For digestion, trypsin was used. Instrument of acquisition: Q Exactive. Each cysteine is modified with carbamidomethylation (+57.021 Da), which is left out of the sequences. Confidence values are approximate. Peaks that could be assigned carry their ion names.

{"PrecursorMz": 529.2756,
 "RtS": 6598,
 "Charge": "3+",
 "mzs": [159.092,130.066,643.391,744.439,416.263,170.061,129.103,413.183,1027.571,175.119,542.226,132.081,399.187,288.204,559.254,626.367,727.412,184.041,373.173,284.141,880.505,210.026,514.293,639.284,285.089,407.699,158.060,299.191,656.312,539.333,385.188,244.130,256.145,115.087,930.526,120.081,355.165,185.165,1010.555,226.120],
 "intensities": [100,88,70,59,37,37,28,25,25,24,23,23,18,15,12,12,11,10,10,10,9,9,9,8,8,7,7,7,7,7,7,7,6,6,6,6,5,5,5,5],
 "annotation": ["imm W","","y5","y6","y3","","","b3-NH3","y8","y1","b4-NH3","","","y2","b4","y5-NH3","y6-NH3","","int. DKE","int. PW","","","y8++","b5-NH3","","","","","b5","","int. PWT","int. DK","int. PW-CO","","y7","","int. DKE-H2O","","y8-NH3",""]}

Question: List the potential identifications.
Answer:
- WDKEPWTNLQLR | 99%

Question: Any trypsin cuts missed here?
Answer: Total missed: 1 (after K3).

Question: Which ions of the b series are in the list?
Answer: b4 and b5.